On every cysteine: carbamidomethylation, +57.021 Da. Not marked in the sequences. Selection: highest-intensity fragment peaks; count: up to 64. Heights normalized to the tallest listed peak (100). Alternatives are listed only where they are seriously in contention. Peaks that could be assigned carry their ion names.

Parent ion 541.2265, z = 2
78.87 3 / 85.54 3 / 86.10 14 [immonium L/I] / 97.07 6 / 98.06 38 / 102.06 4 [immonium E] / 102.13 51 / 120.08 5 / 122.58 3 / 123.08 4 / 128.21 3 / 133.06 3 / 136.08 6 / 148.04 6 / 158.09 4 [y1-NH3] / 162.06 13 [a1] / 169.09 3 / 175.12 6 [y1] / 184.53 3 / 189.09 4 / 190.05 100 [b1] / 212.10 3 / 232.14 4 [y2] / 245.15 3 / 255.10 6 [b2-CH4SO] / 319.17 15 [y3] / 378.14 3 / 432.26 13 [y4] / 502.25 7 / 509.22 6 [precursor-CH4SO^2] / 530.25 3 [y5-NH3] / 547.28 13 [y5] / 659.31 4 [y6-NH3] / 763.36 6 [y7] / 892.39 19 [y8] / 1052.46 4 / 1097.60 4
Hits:
#1 (+42.01)-M(+15.99)ESEDLSGR: 99%
Modifications: acetylation on the N-terminus and oxidation on M1
Chemical formula: C41H68N12O20S
Calculated mass: 1080.4394 Da
Mass error: -0.8 ppm
Share of listed intensity explained: 58%
Backbone bonds with an ion: 7 of 8
Protein match: Dual specificity protein kinase TTK (TTK, P33981)
Position in protein: 1-9
Taxon: Homo sapiens
Neutral mass: 1080.438 Da

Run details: The biological source of the sample is Homo sapiens. Experimental condition: method: SILAC-SPROX, Q Exactive; silac mixed cell lines: MCF-7 and MDA-MB-231. Digest: trypsin. Fragmentation technique: HCD.